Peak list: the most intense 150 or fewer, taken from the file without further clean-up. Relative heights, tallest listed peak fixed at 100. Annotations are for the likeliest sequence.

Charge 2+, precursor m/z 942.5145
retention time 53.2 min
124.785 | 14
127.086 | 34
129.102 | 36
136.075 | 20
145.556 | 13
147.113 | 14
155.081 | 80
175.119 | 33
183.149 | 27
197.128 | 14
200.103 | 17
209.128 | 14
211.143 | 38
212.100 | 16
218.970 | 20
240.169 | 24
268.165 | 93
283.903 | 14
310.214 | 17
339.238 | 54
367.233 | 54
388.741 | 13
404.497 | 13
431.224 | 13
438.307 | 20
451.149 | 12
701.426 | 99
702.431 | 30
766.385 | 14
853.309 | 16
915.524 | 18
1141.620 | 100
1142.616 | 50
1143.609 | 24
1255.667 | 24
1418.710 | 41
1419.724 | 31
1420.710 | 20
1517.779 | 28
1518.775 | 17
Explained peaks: {"127.086": "a2", "136.075": "imm Y", "155.081": "b2", "175.119": "y1", "183.149": "int PL-CO", "211.143": "int PL", "240.169": "a3", "268.165": "b3", "310.214": "int PLV", "339.238": "a4", "367.233": "b4", "701.426": "y6", "702.431": "y6 iso1", "915.524": "y8", "1141.620": "y10", "1142.616": "y10 iso1", "1255.667": "y11", "1418.710": "y12", "1419.724": "y12 iso1", "1517.779": "y13", "1518.775": "y13 iso1"}
Likeliest peptide: GPLVVYNPEVDGKELVR - secure
Molecular formula: C85H138N22O26
Mass error: -0.4 ppm
Intensity explained: 74%
Cleavages seen: 9 of 16
Measured neutral mass: 1883.014 Da
Residues whose order the peaks leave open: G1-P2, P8-E9, V10-D11, G12-V16

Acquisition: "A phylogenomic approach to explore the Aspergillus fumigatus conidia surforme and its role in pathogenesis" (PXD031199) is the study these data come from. The digest was prepared with trypsin. Recorded on Q Exactive HF.